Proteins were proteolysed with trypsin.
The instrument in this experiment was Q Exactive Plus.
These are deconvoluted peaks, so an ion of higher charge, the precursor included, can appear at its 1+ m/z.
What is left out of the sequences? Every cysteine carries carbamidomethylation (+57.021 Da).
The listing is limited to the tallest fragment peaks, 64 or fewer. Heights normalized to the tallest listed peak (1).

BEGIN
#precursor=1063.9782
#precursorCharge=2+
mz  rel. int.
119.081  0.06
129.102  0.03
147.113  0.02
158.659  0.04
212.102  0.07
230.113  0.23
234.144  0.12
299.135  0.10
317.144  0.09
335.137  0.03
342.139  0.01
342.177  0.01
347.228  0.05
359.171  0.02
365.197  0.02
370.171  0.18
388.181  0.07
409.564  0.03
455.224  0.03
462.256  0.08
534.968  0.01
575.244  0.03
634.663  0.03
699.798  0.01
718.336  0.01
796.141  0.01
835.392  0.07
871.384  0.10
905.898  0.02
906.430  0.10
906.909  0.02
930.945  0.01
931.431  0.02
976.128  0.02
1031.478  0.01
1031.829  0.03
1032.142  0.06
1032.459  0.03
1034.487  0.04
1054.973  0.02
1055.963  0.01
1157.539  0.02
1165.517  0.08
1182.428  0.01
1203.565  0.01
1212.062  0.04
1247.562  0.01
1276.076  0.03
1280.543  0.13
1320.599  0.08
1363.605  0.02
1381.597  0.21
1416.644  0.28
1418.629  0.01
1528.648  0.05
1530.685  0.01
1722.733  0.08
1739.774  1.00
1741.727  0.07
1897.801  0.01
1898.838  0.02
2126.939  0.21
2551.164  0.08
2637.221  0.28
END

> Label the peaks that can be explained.
147.113 y1+; 234.144 y2+; 347.228 y3+; 462.256 y4+; 835.392 y7+; 906.430 y8+; 1034.487 y9+; 1165.517 y10+; 1280.543 y11+; 1381.597 y12+; 1528.648 y13+; 1739.774 y15+; 905.898 y16++; 1897.801 y17+; 230.113 b2+; 317.144 b3+; 388.181 b4+; 129.102 y1-H2O+; 1363.605 y12-H2O+; 1722.733 y15-NH3+; 212.102 b2-H2O+; 299.135 b3-H2O+; 370.171 b4-H2O+; 1054.973 precursor-H2O++; 2126.939 precursor+; 359.171 int PNF; 575.244 int PNFTD

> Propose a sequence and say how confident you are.
1. TQSAPNFTDMQANCVDISK - 99%